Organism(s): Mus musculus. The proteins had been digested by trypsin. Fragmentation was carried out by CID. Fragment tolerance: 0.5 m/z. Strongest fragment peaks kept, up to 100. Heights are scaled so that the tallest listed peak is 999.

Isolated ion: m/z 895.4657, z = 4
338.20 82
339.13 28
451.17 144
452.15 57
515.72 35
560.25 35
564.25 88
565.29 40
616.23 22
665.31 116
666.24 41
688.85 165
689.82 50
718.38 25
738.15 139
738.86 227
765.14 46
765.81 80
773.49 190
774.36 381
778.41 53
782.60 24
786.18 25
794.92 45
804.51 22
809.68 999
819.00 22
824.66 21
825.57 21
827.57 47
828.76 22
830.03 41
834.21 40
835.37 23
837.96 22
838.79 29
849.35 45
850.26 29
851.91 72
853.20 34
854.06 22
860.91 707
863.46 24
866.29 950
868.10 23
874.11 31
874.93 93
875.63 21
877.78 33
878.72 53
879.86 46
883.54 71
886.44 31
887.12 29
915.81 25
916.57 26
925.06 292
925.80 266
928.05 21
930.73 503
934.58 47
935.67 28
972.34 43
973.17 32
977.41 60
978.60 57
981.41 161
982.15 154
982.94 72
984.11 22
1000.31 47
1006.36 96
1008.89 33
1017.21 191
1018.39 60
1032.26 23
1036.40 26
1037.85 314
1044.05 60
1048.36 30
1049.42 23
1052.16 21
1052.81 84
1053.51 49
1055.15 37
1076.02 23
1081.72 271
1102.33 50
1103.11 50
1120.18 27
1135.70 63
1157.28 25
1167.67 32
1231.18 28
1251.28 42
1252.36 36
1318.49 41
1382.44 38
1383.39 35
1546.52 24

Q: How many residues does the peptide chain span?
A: 30 residues long.

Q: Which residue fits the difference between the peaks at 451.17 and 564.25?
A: Gap 113.08: leucine or isoleucine (L/I), residue mass 113.08.

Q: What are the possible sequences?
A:
* [+229.1629]-QEEAFTLAQEVAALEPTDDNSLQALTILYR, probability 99%

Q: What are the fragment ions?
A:
ion	m/z
y2	338.20
y3	451.17
y3 13C	452.15
y4	564.25
y4 13C	565.29
b3	616.23
y5	665.31
y5 13C	666.24
b10^2	688.85
b12^2	774.36
y6	778.41
b13^2	809.68
b5	834.21
b5 13C	835.37
y7	849.35
y7 13C	850.26
y15^2	860.91
b14^2	866.29
y16^2	925.06
b15^2	930.73
y8	977.41
y17^2	981.41
y18^2	1017.21
b7	1048.36
b7 13C	1049.42
y19^2	1052.81

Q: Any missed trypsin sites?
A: It has none.

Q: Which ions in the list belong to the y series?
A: y2, y3, y4, y5, y6, y7, y8, y15, y16, y17, y18 and y19.

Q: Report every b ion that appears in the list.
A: b3, b5, b7, b10, b12, b13, b14 and b15.